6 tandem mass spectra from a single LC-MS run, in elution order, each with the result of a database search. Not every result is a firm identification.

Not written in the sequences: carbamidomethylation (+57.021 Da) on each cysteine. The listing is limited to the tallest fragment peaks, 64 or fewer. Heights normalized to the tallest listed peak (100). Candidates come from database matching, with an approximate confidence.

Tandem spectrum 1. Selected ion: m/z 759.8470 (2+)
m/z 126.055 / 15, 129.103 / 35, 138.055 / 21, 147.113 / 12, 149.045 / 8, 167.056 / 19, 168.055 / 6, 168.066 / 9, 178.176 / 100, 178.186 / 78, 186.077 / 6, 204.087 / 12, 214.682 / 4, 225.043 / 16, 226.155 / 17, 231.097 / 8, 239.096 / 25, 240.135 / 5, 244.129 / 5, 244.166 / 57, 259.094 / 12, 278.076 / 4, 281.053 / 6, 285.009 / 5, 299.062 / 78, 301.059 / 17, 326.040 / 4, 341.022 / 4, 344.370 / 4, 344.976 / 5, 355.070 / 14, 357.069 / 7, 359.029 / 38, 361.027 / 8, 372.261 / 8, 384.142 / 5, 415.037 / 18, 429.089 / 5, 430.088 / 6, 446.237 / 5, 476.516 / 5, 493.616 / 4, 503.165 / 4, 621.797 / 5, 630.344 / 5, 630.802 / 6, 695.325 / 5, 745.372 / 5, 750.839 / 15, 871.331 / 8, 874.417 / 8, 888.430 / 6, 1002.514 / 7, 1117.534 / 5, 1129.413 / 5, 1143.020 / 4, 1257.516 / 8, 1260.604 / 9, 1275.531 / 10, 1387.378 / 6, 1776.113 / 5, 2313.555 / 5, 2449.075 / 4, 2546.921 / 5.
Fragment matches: y(2) = 244.166 | y(1)-H2O = 129.103 | y(2)-H2O = 226.155 | precursor-H2O++ = 750.839 | y(1) = 147.113 | b(2) = 259.094 | b(10) = 1275.531 | y(10) = 1260.604 | y(3) = 372.261 | a(2) = 231.097 | b(7)-H2O = 871.331 | b(10)-H2O = 1257.516 | y(7) = 874.417 | y(8) = 1002.514 | y(10)++ = 630.802 | b(9)-H2O = 1129.413 | y(9) = 1117.534 | y(5) = 630.344 | y(11)++ = 695.325 | y(6) = 745.372 | y(10)-H2O++ = 621.797 | b(3)-H2O = 384.142 | int. EDEE = 503.165
Best hit: EEE(+14.02)DKEDEEKPK
Assignment confidence: 0.90

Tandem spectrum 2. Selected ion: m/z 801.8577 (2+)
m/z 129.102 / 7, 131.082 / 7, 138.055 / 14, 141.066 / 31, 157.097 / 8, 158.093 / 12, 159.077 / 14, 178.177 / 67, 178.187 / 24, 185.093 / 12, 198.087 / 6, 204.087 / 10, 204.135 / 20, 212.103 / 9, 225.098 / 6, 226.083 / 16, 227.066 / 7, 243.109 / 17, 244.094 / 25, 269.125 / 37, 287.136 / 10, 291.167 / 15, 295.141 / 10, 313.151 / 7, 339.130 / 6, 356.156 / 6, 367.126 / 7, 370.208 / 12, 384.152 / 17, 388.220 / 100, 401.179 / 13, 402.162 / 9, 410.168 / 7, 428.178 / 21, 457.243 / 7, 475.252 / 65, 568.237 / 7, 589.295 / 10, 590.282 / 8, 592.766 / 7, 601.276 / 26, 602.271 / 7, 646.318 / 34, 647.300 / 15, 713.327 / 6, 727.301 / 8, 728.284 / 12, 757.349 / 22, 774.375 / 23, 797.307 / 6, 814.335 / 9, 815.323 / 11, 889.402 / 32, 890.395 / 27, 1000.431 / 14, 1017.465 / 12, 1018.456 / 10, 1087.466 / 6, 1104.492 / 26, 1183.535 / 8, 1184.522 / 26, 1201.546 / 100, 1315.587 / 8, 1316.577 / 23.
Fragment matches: y(4) = 388.220 | y(12) = 1201.546 | y(5) = 475.252 | b(3)-H2O = 269.125 | y(7) = 646.318 | y(9) = 889.402 | b(2)-H2O = 141.066 | y(12)-NH3 = 1184.522 | y(12)++ = 601.276 | y(11) = 1104.492 | int. QN(+0.98) = 244.094 | y(8) = 774.375 | y(13) = 1316.577 | y(8)-NH3 = 757.349 | int. QN(+0.98)PS = 428.178 | y(2) = 204.135 | b(4)-H2O = 384.152 | y(3) = 291.167 | b(2) = 159.077 | y(10)-NH3 = 1000.431 | y(10) = 1017.465 | int. PS = 185.093 | y(4)-H2O = 370.208 | b(3) = 287.136 | y(6) = 589.295 | int. PSQ-H2O = 295.141 | b(4) = 402.162 | int. PS-CO = 157.097 | y(12)-H2O = 1183.535 | b(6)-H2O = 568.237 | y(12)-NH3++ = 592.766 | y(1)-H2O = 129.102 | int. PSQ = 313.151 | y(5)-H2O = 457.243 | a(2) = 131.082 | y(11)-NH3 = 1087.466 | int. GNSP = 356.156
Best hit: GTQN(+0.98)PSQDQGNSPSGK
Assignment confidence: 0.95

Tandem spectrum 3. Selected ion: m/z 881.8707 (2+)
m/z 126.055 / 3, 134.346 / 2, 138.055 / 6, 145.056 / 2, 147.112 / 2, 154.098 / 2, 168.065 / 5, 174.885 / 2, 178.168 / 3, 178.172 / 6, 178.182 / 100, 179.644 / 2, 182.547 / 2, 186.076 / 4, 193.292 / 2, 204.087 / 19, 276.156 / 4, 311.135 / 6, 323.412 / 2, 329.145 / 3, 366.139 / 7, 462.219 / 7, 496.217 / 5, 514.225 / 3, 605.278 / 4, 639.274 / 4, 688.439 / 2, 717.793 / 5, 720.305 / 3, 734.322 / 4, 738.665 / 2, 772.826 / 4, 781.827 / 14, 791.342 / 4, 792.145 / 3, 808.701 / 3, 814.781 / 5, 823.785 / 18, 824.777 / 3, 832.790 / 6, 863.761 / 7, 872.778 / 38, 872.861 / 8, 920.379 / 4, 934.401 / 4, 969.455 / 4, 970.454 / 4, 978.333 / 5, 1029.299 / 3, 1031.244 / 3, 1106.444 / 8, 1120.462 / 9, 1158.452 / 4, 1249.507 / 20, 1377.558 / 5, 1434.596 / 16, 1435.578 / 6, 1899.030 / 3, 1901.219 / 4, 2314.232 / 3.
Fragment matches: y(11) = 1249.507 | y(13) = 1434.596 | y(14)++ = 781.827 | y(10) = 1106.444 | precursor-H2O++ = 872.861 | y(4) = 462.219 | b(3)-H2O = 311.135 | y(13)++ = 717.793 | b(5)-H2O = 496.217 | y(12) = 1377.558 | y(8) = 920.379 | b(6)-H2O = 639.274 | y(7) = 791.342 | y(2) = 276.156 | y(14)-H2O++ = 772.826 | b(3) = 329.145 | y(6) = 720.305 | b(5) = 514.225 | y(1) = 147.112
Best hit: EAQGQE(+14.02)GEEAEEGEEK
Assignment confidence: 0.45
Competing matches: EAQGQEGEEAEE(+14.02)GEEK (confidence 0.35); EAQGQEGEE(+14.02)AEEGEEK (confidence 0.05); something unlisted (confidence 0.15)

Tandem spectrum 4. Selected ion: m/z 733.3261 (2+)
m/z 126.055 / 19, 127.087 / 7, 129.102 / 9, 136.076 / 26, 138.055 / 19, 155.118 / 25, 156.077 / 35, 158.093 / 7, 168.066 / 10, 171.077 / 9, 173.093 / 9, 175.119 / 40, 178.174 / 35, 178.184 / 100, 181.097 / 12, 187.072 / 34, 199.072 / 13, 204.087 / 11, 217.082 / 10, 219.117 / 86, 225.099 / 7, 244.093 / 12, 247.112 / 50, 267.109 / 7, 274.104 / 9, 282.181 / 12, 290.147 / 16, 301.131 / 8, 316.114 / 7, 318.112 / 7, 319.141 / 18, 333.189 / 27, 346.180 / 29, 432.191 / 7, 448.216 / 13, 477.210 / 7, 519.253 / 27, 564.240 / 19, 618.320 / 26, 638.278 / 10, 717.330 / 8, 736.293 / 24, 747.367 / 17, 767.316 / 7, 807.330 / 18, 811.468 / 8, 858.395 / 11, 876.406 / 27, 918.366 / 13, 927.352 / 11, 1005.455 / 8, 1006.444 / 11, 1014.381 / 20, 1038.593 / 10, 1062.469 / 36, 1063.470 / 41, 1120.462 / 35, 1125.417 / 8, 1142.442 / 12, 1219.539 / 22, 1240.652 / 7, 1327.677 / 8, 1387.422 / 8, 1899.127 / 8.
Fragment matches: a(2) = 219.117 | b(2) = 247.112 | y(1) = 156.077 | y(12) = 1120.462 | b(3) = 346.180 | imm. Y = 136.076 | y(7) = 736.293 | y(13) = 1219.539 | y(5) = 564.240 | y(8) = 807.330 | y(2) = 319.141 | y(9)-NH3 = 918.366 | b(3)-CH4SO = 282.181 | int. AGD = 244.093 | y(2)-H2O = 301.131 | y(4) = 477.210
Best hit: M(+15.99)VVGGAQAGDSGTYH
Assignment confidence: 0.99

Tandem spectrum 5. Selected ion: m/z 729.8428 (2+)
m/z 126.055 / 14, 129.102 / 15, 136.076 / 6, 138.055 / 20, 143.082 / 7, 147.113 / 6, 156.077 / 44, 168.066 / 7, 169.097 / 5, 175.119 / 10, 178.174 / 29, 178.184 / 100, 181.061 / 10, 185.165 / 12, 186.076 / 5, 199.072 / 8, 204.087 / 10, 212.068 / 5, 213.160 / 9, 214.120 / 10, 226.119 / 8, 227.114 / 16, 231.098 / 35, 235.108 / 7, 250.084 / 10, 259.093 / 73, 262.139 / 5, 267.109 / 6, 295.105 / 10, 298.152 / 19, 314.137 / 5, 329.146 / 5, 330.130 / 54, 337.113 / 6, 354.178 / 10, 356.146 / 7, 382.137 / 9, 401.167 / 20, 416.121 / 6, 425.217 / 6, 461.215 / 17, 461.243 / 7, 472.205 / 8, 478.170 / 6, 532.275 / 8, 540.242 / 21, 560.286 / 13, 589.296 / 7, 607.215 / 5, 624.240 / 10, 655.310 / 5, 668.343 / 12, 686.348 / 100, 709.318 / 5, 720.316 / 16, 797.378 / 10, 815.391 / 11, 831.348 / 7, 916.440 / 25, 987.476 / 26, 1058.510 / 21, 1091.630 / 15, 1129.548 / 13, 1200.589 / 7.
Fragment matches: none made
Best hit: no reliable match

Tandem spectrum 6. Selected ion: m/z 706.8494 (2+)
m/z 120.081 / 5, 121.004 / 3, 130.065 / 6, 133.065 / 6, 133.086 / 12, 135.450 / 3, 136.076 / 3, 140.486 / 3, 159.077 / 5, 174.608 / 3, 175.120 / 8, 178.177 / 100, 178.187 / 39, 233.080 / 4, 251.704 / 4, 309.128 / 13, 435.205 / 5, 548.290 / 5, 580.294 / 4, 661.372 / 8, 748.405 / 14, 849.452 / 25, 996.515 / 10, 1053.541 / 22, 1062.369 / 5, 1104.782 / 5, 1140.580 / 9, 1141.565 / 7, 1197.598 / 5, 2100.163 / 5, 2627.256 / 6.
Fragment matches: y(7) = 849.452 | y(9) = 1053.541 | y(6) = 748.405 | y(8) = 996.515 | y(10) = 1140.580 | y(5) = 661.372 | y(1) = 175.120 | imm. F = 120.081 | y(3) = 435.205 | y(11) = 1197.598 | y(4) = 548.290
Best hit: GGTGSGFTSLLMER
Assignment confidence: 0.99

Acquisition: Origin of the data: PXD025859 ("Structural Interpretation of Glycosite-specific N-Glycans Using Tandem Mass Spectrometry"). The study develops StrucGP, an algorithm for interpreting site-specific N-glycan structures on intact glycopeptides from tandem mass spectra. Intact glycopeptides from mouse brain, Drosophila cells and a mixture of four standard glycoproteins were analysed, using different combinations of desalting and enrichment columns and exoglycosidase digestions (sialidase, fucosidase, hexosaminidase, galactosidase) to validate the structure assignments. Experimental condition: organism: Mus musculus; material: brain; treatment: fucosidase. Enzymatic digestion was performed using trypsin. Measured on Orbitrap Fusion Lumos (HCD).